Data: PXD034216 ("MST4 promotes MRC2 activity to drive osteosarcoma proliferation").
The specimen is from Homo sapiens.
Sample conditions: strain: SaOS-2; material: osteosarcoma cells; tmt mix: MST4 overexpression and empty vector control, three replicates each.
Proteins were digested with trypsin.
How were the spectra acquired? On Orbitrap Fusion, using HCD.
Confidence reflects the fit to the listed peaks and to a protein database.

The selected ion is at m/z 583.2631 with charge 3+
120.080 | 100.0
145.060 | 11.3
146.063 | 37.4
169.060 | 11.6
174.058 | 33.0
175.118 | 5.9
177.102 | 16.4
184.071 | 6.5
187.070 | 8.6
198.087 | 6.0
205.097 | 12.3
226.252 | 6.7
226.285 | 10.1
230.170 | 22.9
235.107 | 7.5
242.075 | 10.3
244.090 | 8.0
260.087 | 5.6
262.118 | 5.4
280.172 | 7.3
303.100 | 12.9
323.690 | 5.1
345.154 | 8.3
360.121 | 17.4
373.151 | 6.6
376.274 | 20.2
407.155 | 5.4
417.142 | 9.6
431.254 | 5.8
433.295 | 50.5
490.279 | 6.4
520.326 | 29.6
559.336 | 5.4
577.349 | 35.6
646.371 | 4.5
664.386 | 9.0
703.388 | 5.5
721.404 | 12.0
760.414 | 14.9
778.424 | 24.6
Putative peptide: (+42.01)-MEGGFGSDFGGSGSGK(+229.16) (near certain, 99%)
PTMs: acetylation on the N-terminus and a TMT 6/10/11-plex tag on K16
Theoretical neutral mass: 1746.7722 Da
Precursor mass error: -2.7 ppm
Cleavages seen: 11 of 15
Species: Homo sapiens
Order not fixed by the main ion series: F5-F9
Fragment annotation:
120.080 | 100.0 <immonium F>
145.060 | 11.3 <int GS>
146.063 | 37.4 <a1>
169.060 | 11.6 <int EG-18>
174.058 | 33.0 <b1>
175.118 | 5.9 <?>
177.102 | 16.4 <int GF-28>
184.071 | 6.5 <?>
187.070 | 8.6 <int EG>
198.087 | 6.0 <?>
205.097 | 12.3 <int GF>
226.252 | 6.7 <?>
226.285 | 10.1 <?>
230.170 | 22.9 <whole tag>
235.107 | 7.5 <?>
242.075 | 10.3 <int GSD-18>
244.090 | 8.0 <int EGG>
260.087 | 5.6 <int GSD>
262.118 | 5.4 <int GGF>
280.172 | 7.3 <y4-18(2+)>
303.100 | 12.9 <b2>
323.690 | 5.1 <y5-18(2+)>
345.154 | 8.3 <?>
360.121 | 17.4 <b3>
373.151 | 6.6 <?>
376.274 | 20.2 <y1>
407.155 | 5.4 <int FGSD>
417.142 | 9.6 <b4>
431.254 | 5.8 <?>
433.295 | 50.5 <y2>
490.279 | 6.4 <?>
520.326 | 29.6 <y3>
559.336 | 5.4 <y4-18>
577.349 | 35.6 <y4>
646.371 | 4.5 <y5-18>
664.386 | 9.0 <y5>
703.388 | 5.5 <y6-18>
721.404 | 12.0 <y6>
760.414 | 14.9 <y7-18>
778.424 | 24.6 <y7>